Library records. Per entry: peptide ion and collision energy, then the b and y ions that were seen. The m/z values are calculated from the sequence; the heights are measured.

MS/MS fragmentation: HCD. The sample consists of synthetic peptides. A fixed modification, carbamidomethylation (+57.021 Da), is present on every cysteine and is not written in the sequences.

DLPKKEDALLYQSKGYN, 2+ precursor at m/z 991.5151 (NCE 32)
133.061	11	y1
229.118	11	b2
481.241	34	y4
568.273	34	y5
582.361	11	b5
696.331	23	y6
815.446	14	b14^2+
826.430	11	b7
843.957	23	b15^2+
859.394	40	y7
877.460	100	y15^2+
897.468	11	b8
925.488	26	b16^2+
934.002	29	y16^2+
972.479	17	y8
1010.552	14	b9
1123.636	29	b10
1156.600	11	y10
1286.699	11	b11

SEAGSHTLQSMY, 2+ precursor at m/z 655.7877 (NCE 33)
182.081	100	y1
217.082	75	b2
288.119	9	b3
313.122	33	y2
345.140	2	b4
392.185	2	b8^2+
400.154	4	y3
456.215	8	b9^2+
499.731	12	b10^2+
528.212	2	y4
565.251	2	b11^2+
569.231	22	b6
670.279	46	b7
783.363	51	b8
879.403	1	y7
911.422	50	b9
998.454	58	b10
1023.456	3	y9
1094.494	8	y10
1129.494	5	b11

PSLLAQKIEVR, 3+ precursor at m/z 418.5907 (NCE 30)
175.119	47	y1
185.092	26	b2
274.187	68	y2
298.176	29	b3
322.708	9	y5^2+
403.230	60	y3
411.260	22	b4
422.256	29	y7^2+
478.798	45	y8^2+
482.297	9	b5
516.314	91	y4
535.340	31	y9^2+
578.856	100	y10^2+
644.409	66	y5
772.468	40	y6
843.505	59	y7
956.589	27	y8

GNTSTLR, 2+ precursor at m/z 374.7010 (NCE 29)
172.072	51	b2
175.119	100	y1
273.119	6	b3
288.203	38	y2
389.251	100	y3
476.283	100	y4
577.330	98	y5

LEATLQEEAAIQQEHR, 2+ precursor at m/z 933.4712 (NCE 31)
175.119	19	y1
243.134	52	b2
312.178	37	y2
314.171	41	b3
415.219	33	b4
441.220	11	y3
569.279	15	y4
697.338	70	y5
810.422	41	y6
812.408	15	y14^2+
881.459	52	y7
952.496	78	y8
1081.538	70	y9
1210.581	100	y10
1338.640	67	y11
1451.724	11	y12

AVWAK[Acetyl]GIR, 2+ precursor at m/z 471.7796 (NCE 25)
171.113	19	b2
175.119	4	y1
288.203	2	y2
345.224	15	y3
357.192	7	b3
386.727	100	y6^2+
428.229	7	b4
436.261	5	y7^2+
515.330	20	y4
586.367	37	y5
598.335	3	b5
772.446	76	y6

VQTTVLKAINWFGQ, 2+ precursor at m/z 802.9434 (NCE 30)
147.076	80	y1
204.098	87	y2
228.134	100	b2
329.182	18	b3
351.166	47	y3
430.230	10	b4
529.298	13	b5
534.824	2	b10^2+
537.246	11	y4
627.864	4	b11^2+
642.382	8	b6
651.289	7	y5
764.373	2	y6
770.477	4	b7
835.410	2	y7
841.514	23	b8
954.598	14	b9
963.505	14	y8
1068.641	17	b10
1076.589	16	y9
1175.657	8	y10
1254.720	8	b11
1276.705	6	y11
1377.753	16	y12
1401.789	3	b12

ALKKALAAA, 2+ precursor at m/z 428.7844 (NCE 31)
161.092	84	y2
185.128	50	b2
232.129	7	y3
313.223	27	b3
336.724	9	y7^2+
348.742	18	b7^2+
384.261	45	b8^2+
393.266	31	y8^2+
441.318	24	b4
512.355	100	b5
544.345	28	y6
625.440	43	b6
672.440	84	y7
696.477	69	b7
767.514	18	b8

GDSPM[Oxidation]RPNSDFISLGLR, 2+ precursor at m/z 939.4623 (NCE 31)
175.119	21	y1
345.224	5	y3
458.309	3	y4
545.341	5	y5
660.277	3	b6
687.878	5	y12^2+
805.493	49	y7
853.438	100	y15^2+
920.520	5	y8
1007.552	5	y9
1073.432	8	b10
1218.648	33	y11